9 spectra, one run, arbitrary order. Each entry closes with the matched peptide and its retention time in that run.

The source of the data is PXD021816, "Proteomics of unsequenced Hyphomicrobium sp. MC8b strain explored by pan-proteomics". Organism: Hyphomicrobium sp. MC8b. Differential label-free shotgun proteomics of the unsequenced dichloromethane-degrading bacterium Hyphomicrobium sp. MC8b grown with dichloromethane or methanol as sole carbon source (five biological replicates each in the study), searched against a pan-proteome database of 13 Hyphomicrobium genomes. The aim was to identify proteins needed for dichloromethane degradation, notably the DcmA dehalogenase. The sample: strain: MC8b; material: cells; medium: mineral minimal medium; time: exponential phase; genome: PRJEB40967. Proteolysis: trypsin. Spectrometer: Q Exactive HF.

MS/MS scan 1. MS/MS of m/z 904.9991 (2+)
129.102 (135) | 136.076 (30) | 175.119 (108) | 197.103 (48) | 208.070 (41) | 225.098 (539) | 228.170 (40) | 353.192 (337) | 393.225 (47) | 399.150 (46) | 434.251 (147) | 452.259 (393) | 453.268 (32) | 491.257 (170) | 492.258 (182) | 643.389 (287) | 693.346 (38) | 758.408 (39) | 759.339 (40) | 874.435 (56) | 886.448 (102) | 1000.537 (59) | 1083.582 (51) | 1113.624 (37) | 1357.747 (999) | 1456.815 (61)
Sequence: SHKVPFILEDGQIIGR
Posterior probability: 90%
Other candidates: none close
What each peak is:
129.102 (135) "?" | 136.076 (30) "?" | 175.119 (108) "y1" | 197.103 (48) "a2" | 208.070 (41) "?" | 225.098 (539) "b2" | 228.170 (40) "KV internal" | 353.192 (337) "b3" | 393.225 (47) "?" | 399.150 (46) "?" | 434.251 (147) "b4-H2O" | 452.259 (393) "b4" | 453.268 (32) "b8-NH3++" | 491.257 (170) "?" | 492.258 (182) "y9-NH3++" | 643.389 (287) "y6" | 693.346 (38) "?" | 758.408 (39) "y7" | 759.339 (40) "?" | 874.435 (56) "?" | 886.448 (102) "?" | 1000.537 (59) "y9" | 1083.582 (51) "?" | 1113.624 (37) "y10" | 1357.747 (999) "y12" | 1456.815 (61) "y13"
RT: 54.9 min

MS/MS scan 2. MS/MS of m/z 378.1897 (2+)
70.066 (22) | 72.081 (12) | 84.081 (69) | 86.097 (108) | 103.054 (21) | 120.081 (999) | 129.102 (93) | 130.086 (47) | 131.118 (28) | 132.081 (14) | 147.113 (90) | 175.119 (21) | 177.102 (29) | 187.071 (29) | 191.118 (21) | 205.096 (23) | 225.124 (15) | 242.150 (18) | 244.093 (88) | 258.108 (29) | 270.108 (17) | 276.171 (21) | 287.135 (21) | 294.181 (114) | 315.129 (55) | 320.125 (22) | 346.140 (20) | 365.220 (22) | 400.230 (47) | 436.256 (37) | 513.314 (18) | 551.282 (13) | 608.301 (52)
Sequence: FGDAAFK
Posterior probability: 99%
Other candidates: none close
What each peak is:
70.066 (22) "?" | 72.081 (12) "?" | 84.081 (69) "imm(K-NH3)" | 86.097 (108) "?" | 103.054 (21) "?" | 120.081 (999) "imm(F)" | 129.102 (93) "y1-H2O" | 130.086 (47) "y1-NH3" | 131.118 (28) "?" | 132.081 (14) "?" | 147.113 (90) "y1" | 175.119 (21) "?" | 177.102 (29) "a2" | 187.071 (29) "DA internal" | 191.118 (21) "?" | 205.096 (23) "b2" | 225.124 (15) "?" | 242.150 (18) "?" | 244.093 (88) "GDA internal" | 258.108 (29) "DAA internal" | 270.108 (17) "?" | 276.171 (21) "y2-H2O" | 287.135 (21) "?" | 294.181 (114) "y2" | 315.129 (55) "GDAA internal" | 320.125 (22) "b3" | 346.140 (20) "?" | 365.220 (22) "y3" | 400.230 (47) "?" | 436.256 (37) "y4" | 513.314 (18) "?" | 551.282 (13) "y5" | 608.301 (52) "y6"
RT: 31.5 min

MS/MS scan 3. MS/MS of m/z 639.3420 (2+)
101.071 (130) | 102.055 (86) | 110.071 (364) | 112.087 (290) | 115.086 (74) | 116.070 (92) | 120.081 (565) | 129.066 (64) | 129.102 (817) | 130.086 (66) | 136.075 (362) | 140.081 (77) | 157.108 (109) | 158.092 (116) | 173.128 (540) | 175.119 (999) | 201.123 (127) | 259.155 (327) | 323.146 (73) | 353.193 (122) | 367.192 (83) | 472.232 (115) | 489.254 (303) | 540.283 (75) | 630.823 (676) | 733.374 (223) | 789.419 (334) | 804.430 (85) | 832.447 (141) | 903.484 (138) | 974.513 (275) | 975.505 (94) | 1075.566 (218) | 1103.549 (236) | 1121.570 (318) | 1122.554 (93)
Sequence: RFANPFVAAER
Posterior probability: 99%
Other candidates: none close
What each peak is:
101.071 (130) "?" | 102.055 (86) "imm(E)" | 110.071 (364) "?" | 112.087 (290) "imm(R-NH3)" | 115.086 (74) "?" | 116.070 (92) "?" | 120.081 (565) "imm(F)" | 129.066 (64) "?" | 129.102 (817) "?" | 130.086 (66) "?" | 136.075 (362) "?" | 140.081 (77) "?" | 157.108 (109) "y1-H2O" | 158.092 (116) "y1-NH3" | 173.128 (540) "?" | 175.119 (999) "y1" | 201.123 (127) "?" | 259.155 (327) "?" | 323.146 (73) "?" | 353.193 (122) "?" | 367.192 (83) "b6++" | 472.232 (115) "b4-NH3" | 489.254 (303) "b4" | 540.283 (75) "?" | 630.823 (676) "prec-NH3++" | 733.374 (223) "b6" | 789.419 (334) "y7" | 804.430 (85) "?" | 832.447 (141) "b7" | 903.484 (138) "b8" | 974.513 (275) "b9" | 975.505 (94) "?" | 1075.566 (218) "a10" | 1103.549 (236) "b10" | 1121.570 (318) "y10" | 1122.554 (93) "?"
RT: 43.7 min

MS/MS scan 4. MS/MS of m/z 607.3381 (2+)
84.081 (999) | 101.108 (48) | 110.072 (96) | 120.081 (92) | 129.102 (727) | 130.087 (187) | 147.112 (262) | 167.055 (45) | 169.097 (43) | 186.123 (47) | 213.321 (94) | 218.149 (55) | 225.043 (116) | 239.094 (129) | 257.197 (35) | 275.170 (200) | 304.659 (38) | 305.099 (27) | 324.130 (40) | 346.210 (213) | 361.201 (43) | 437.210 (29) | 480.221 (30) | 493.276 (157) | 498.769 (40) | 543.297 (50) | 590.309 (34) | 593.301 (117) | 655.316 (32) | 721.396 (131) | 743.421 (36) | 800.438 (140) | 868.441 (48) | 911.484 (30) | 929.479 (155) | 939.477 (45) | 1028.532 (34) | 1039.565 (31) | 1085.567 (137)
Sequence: KGVEGHLFAGAK
Posterior probability: 99%
Other candidates: none close
What each peak is:
84.081 (999) "imm(K-NH3)" | 101.108 (48) "a1" | 110.072 (96) "imm(H)" | 120.081 (92) "imm(F)" | 129.102 (727) "y1-H2O" | 130.087 (187) "y1-NH3" | 147.112 (262) "y1" | 167.055 (45) "?" | 169.097 (43) "b2-NH3" | 186.123 (47) "b2" | 213.321 (94) "?" | 218.149 (55) "y2" | 225.043 (116) "?" | 239.094 (129) "?" | 257.197 (35) "a3" | 275.170 (200) "y3" | 304.659 (38) "b6++" | 305.099 (27) "?" | 324.130 (40) "EGH internal" | 346.210 (213) "y4" | 361.201 (43) "b7++" | 437.210 (29) "EGHL internal" | 480.221 (30) "?" | 493.276 (157) "y5" | 498.769 (40) "b10++" | 543.297 (50) "?" | 590.309 (34) "b6-H2O" | 593.301 (117) "?" | 655.316 (32) "?" | 721.396 (131) "b7" | 743.421 (36) "y7" | 800.438 (140) "y8" | 868.441 (48) "?" | 911.484 (30) "?" | 929.479 (155) "y9" | 939.477 (45) "?" | 1028.532 (34) "?" | 1039.565 (31) "?" | 1085.567 (137) "y11"
RT: 18.1 min

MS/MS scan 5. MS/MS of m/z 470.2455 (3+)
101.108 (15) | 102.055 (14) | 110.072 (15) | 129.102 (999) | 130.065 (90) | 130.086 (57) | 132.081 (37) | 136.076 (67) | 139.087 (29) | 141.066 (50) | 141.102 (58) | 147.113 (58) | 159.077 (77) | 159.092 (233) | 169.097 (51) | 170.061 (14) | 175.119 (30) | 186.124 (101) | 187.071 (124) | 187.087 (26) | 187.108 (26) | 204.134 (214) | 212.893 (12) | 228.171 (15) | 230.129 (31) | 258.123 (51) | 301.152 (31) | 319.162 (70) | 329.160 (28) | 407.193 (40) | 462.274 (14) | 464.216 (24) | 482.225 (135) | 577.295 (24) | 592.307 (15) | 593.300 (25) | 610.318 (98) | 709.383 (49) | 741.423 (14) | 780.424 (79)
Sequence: GKGEAWAVKYDGK
Posterior probability: 99%
Other candidates: none close
What each peak is:
101.108 (15) "imm(K)" | 102.055 (14) "imm(E)" | 110.072 (15) "?" | 129.102 (999) "y1-H2O" | 130.065 (90) "?" | 130.086 (57) "y1-NH3" | 132.081 (37) "?" | 136.076 (67) "imm(Y)" | 139.087 (29) "?" | 141.066 (50) "?" | 141.102 (58) "?" | 147.113 (58) "y1" | 159.077 (77) "GE-CO internal" | 159.092 (233) "imm(W)" | 169.097 (51) "b2-NH3" | 170.061 (14) "?" | 175.119 (30) "?" | 186.124 (101) "b2" | 187.071 (124) "GE internal" | 187.087 (26) "?" | 187.108 (26) "y2-NH3" | 204.134 (214) "y2" | 212.893 (12) "?" | 228.171 (15) "VK internal" | 230.129 (31) "AW-CO internal" | 258.123 (51) "AW internal" | 301.152 (31) "y3-H2O" | 319.162 (70) "y3" | 329.160 (28) "AWA internal" | 407.193 (40) "KYD internal" | 462.274 (14) "AVKY internal" | 464.216 (24) "y4-H2O" | 482.225 (135) "y4" | 577.295 (24) "?" | 592.307 (15) "y5-H2O" | 593.300 (25) "?" | 610.318 (98) "y5" | 709.383 (49) "y6" | 741.423 (14) "?" | 780.424 (79) "y7"
RT: 21.6 min

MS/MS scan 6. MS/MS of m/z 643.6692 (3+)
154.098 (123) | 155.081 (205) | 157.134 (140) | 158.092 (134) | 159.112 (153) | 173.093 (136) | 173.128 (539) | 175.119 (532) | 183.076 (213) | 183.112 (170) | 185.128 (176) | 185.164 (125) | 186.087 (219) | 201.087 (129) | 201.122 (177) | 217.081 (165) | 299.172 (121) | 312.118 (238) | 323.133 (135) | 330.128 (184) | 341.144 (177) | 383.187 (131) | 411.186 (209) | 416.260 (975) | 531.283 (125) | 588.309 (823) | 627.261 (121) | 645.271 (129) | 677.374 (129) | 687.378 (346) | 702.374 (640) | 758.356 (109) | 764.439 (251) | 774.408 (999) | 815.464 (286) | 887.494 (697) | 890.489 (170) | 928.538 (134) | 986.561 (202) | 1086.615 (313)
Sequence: EAEVSEIGQVLSVGDGIAR
Posterior probability: 99%
Other candidates: none close
What each peak is:
154.098 (123) "?" | 155.081 (205) "?" | 157.134 (140) "IA-CO internal" | 158.092 (134) "y1-NH3" | 159.112 (153) "?" | 173.093 (136) "a2" | 173.128 (539) "LS-CO internal" | 175.119 (532) "y1" | 183.076 (213) "b2-H2O" | 183.112 (170) "LS-H2O internal" | 185.128 (176) "IA internal" | 185.164 (125) "?" | 186.087 (219) "GQ internal" | 201.087 (129) "b2" | 201.122 (177) "LS internal" | 217.081 (165) "SE internal" | 299.172 (121) "IGQ internal" | 312.118 (238) "b3-H2O" | 323.133 (135) "?" | 330.128 (184) "b3" | 341.144 (177) "?" | 383.187 (131) "?" | 411.186 (209) "b4-H2O" | 416.260 (975) "y4" | 531.283 (125) "y5" | 588.309 (823) "y6" | 627.261 (121) "b6-H2O" | 645.271 (129) "b6" | 677.374 (129) "?" | 687.378 (346) "y7" | 702.374 (640) "?" | 758.356 (109) "b7" | 764.439 (251) "?" | 774.408 (999) "y8" | 815.464 (286) "?" | 887.494 (697) "y9" | 890.489 (170) "?" | 928.538 (134) "?" | 986.561 (202) "y10" | 1086.615 (313) "?"
RT: 80.0 min

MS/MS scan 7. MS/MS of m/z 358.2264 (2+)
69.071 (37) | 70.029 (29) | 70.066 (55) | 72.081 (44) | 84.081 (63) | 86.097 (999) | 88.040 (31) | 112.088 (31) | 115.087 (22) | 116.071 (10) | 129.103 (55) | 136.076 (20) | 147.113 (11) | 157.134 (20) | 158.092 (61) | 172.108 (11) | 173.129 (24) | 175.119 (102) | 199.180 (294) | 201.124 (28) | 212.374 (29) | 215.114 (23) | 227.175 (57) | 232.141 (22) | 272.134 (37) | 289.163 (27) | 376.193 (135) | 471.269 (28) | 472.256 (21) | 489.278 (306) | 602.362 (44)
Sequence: IIISGGR
Posterior probability: 99%
Other candidates: none close
What each peak is:
69.071 (37) "?" | 70.029 (29) "?" | 70.066 (55) "?" | 72.081 (44) "?" | 84.081 (63) "?" | 86.097 (999) "imm(L/I)" | 88.040 (31) "?" | 112.088 (31) "imm(R-NH3)" | 115.087 (22) "?" | 116.071 (10) "?" | 129.103 (55) "?" | 136.076 (20) "?" | 147.113 (11) "?" | 157.134 (20) "?" | 158.092 (61) "y1-NH3" | 172.108 (11) "?" | 173.129 (24) "IS-CO internal" | 175.119 (102) "y1" | 199.180 (294) "a2" | 201.124 (28) "IS internal" | 212.374 (29) "?" | 215.114 (23) "y2-NH3" | 227.175 (57) "b2" | 232.141 (22) "y2" | 272.134 (37) "y3-NH3" | 289.163 (27) "y3" | 376.193 (135) "y4" | 471.269 (28) "y5-H2O" | 472.256 (21) "y5-NH3" | 489.278 (306) "y5" | 602.362 (44) "y6"
RT: 22.9 min

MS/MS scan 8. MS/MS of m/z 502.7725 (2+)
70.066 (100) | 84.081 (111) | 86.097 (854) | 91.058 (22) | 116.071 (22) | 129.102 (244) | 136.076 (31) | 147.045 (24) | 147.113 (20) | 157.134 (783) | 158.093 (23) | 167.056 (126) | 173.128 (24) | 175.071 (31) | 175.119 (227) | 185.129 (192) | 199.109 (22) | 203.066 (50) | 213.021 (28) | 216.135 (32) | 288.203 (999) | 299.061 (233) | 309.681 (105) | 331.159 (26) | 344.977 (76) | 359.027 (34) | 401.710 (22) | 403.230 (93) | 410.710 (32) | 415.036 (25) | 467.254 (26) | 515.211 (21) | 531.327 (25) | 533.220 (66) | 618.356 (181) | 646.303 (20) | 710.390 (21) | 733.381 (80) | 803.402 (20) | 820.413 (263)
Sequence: ALSDSKDIR
Posterior probability: 99%
Other candidates: none close
What each peak is:
70.066 (100) "?" | 84.081 (111) "imm(K-NH3)" | 86.097 (854) "imm(L/I)" | 91.058 (22) "?" | 116.071 (22) "?" | 129.102 (244) "?" | 136.076 (31) "?" | 147.045 (24) "?" | 147.113 (20) "?" | 157.134 (783) "a2" | 158.093 (23) "y1-NH3" | 167.056 (126) "?" | 173.128 (24) "?" | 175.071 (31) "SD-CO internal" | 175.119 (227) "y1" | 185.129 (192) "b2" | 199.109 (22) "?" | 203.066 (50) "SD internal" | 213.021 (28) "?" | 216.135 (32) "SK internal" | 288.203 (999) "y2" | 299.061 (233) "?" | 309.681 (105) "y5++" | 331.159 (26) "DSK internal" | 344.977 (76) "?" | 359.027 (34) "?" | 401.710 (22) "y7-H2O++" | 403.230 (93) "y3" | 410.710 (32) "y7++" | 415.036 (25) "?" | 467.254 (26) "y8++" | 515.211 (21) "?" | 531.327 (25) "y4" | 533.220 (66) "?" | 618.356 (181) "y5" | 646.303 (20) "?" | 710.390 (21) "?" | 733.381 (80) "y6" | 803.402 (20) "?" | 820.413 (263) "y7"
RT: 11.5 min

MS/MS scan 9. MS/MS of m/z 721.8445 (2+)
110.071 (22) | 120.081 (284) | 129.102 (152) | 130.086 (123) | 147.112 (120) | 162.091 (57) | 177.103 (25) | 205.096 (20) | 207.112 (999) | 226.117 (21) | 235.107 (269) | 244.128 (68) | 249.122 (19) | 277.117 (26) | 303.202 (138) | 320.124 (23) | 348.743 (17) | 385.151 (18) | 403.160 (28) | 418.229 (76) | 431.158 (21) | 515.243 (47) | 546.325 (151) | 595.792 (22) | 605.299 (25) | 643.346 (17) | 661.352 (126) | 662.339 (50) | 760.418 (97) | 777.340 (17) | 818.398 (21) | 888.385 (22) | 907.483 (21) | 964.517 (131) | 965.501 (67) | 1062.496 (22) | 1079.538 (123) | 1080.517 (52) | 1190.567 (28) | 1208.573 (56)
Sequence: SFEDGFVDKDGVK
Posterior probability: 99%
Other candidates: none close
What each peak is:
110.071 (22) "?" | 120.081 (284) "imm(F)" | 129.102 (152) "y1-H2O" | 130.086 (123) "y1-NH3" | 147.112 (120) "y1" | 162.091 (57) "?" | 177.103 (25) "GF-CO internal" | 205.096 (20) "GF internal" | 207.112 (999) "a2" | 226.117 (21) "?" | 235.107 (269) "b2" | 244.128 (68) "DK internal" | 249.122 (19) "FE-CO internal" | 277.117 (26) "FE internal" | 303.202 (138) "y3" | 320.124 (23) "DGF internal" | 348.743 (17) "?" | 385.151 (18) "?" | 403.160 (28) "?" | 418.229 (76) "y4" | 431.158 (21) "?" | 515.243 (47) "?" | 546.325 (151) "y5" | 595.792 (22) "y11-H2O++" | 605.299 (25) "?" | 643.346 (17) "y6-H2O" | 661.352 (126) "y6" | 662.339 (50) "?" | 760.418 (97) "y7" | 777.340 (17) "?" | 818.398 (21) "?" | 888.385 (22) "?" | 907.483 (21) "y8" | 964.517 (131) "y9" | 965.501 (67) "?" | 1062.496 (22) "y10-NH3" | 1079.538 (123) "y10" | 1080.517 (52) "?" | 1190.567 (28) "y11-H2O" | 1208.573 (56) "y11"
RT: 43.0 min